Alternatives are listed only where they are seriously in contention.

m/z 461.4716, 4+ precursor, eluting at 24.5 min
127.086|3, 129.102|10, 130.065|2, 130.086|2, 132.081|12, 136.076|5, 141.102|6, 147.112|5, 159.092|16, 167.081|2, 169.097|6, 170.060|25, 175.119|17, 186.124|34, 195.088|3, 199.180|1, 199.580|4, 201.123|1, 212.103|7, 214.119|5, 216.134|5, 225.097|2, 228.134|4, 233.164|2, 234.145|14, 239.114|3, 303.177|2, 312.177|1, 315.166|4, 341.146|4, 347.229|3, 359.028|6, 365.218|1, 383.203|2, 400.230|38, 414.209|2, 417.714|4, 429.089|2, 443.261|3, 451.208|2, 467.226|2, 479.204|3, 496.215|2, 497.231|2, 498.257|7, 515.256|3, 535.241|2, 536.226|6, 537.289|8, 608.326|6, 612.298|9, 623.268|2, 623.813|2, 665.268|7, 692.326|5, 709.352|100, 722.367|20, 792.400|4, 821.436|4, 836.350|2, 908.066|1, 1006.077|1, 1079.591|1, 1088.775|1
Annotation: 159.09: immonium W, 175.12: y1, 303.18: y2, 341.15: int EPN, 383.20: y3-NH3, 400.23: y3, 467.23: y8-NH3++, 535.24: b5-H2O, 537.29: y4, 608.33: y5, 722.37: y6, 821.44: y7
Peptide candidates:
1. WATHGEPNEVNAHPQR [90%]
Molecular formula: C79H115N27O25
Share of listed intensity explained: 26%
Backbone bonds with an ion: 7 of 15
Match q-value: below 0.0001
Protein match: glutamine--fructose-6-phosphate transaminase (isomerizing) (A0A3Q0KML9)
Precursor neutral mass: 1841.857 Da

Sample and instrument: Sample organism: Schistosoma mansoni. The sample: material: esophageal fragment; time: adult, 45 days after mouse infection. Proteins were subjected to digestion with trypsin.